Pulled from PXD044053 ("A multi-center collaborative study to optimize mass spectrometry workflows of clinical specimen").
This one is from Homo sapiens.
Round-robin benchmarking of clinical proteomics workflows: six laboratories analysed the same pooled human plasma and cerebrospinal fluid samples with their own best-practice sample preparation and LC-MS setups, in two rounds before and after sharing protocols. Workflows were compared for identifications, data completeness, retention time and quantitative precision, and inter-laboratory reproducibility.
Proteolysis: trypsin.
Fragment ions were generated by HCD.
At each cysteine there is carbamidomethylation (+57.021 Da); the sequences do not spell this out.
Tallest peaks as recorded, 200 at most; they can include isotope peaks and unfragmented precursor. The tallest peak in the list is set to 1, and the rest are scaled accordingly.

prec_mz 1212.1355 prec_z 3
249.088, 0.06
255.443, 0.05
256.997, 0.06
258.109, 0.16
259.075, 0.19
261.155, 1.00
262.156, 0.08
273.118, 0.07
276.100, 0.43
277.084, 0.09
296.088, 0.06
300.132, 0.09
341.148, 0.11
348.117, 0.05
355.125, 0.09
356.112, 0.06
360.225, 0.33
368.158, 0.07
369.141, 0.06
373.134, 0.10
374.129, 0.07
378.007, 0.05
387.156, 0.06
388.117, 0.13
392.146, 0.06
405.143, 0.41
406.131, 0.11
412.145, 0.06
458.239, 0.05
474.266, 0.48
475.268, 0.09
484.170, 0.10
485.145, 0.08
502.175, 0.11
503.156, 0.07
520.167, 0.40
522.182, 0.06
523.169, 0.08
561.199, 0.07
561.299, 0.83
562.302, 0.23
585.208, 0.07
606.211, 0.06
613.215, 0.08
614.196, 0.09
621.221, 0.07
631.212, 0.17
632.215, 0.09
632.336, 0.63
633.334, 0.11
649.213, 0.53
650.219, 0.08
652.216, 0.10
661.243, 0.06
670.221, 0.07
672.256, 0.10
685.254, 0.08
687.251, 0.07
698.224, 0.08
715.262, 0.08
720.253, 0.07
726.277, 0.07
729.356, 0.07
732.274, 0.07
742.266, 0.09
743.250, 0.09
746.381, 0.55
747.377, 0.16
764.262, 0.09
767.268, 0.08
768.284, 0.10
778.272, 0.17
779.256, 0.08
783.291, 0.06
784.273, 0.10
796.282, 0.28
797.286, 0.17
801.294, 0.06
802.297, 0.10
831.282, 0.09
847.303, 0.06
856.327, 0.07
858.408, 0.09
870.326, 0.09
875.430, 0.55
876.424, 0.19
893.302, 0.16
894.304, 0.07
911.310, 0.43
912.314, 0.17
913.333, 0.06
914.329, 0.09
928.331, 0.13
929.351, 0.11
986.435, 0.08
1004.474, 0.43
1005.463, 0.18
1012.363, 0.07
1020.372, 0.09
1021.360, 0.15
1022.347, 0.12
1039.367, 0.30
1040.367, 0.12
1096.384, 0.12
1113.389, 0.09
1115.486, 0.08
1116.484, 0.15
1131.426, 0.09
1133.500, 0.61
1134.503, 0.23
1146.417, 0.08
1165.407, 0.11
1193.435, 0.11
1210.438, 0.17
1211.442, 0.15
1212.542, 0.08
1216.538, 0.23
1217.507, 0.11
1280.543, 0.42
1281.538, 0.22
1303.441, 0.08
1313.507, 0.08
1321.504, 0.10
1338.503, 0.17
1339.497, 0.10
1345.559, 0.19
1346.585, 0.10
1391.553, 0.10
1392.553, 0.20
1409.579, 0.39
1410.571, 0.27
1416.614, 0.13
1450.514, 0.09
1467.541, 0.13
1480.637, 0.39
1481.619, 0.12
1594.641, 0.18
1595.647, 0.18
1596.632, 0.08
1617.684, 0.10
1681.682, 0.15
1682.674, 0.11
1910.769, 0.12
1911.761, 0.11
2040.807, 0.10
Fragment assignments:
  249.09 EM[+15.9949]-CO internal
  258.11 QE internal
  259.08 b2-NH3
  261.16 y2
  262.16 y2 M+1
  273.12 SNA internal
  276.10 b2
  277.08 EM[+15.9949] internal
  300.13 QGN internal
  341.15 b3-CH4SO
  355.13 QED-H2O internal
  360.23 y3
  373.13 QED internal
  388.12 b3-NH3
  392.15 DEF internal
  405.14 b3
  474.27 y4
  475.27 y4 M+1
  502.18 QEDE internal
  520.17 b4
  561.30 y5
  562.30 y5 M+1
  621.22 a5
  631.21 b5-H2O
  632.22 b5-H2O M+1
  632.34 y6
  633.33 y6 M+1
  649.21 b5
  650.22 b5 M+1
  729.36 y7-NH3
  746.38 y7
  768.28 a6
  778.27 b6-H2O
  779.26 b6-NH3
  796.28 b6
  797.29 b6 M+1
  858.41 y8-NH3
  875.43 y8
  893.30 b7-H2O
  894.30 b7-H2O M+1
  911.31 b7
  912.31 b7 M+1
  986.44 y9-H2O
  1004.47 y9
  1021.36 b8-H2O
  1022.35 b8-NH3
  1039.37 b8
  1040.37 b8 M+1
  1096.38 b9
  1115.49 y10-H2O
  1116.48 y10-NH3
  1133.50 y10
  1134.50 y10 M+1
  1210.44 b10
  1211.44 b10 M+1
  1216.54 y11-CH4SO
  1280.54 y11
  1281.54 y11 M+1
  1338.50 b11
  1339.50 b11 M+1
  1391.55 y12-H2O
  1392.55 y12-NH3
  1409.58 y12
  1410.57 y12 M+1
  1416.61 y13-CH4SO
  1450.51 b12-NH3
  1467.54 b12
  1480.64 y13
  1594.64 y14
  1595.65 y14 M+1
  1681.68 y15
  1682.67 y15 M+1
  1910.77 y17
  1911.76 y17 M+1
Possible identities:
- M[+15.9949]QEDEFDQGNQEQEDNSNAEM[+15.9949]EEENASNVNK, 0.99
Error: -0.5 ppm
Explained intensity: 73%
Bond coverage: 26 of 30
Neutral mass: 3633.385 Da
Residues the ladder does not order: M1-Q2, Q13-E14, D15-N16, N30-K31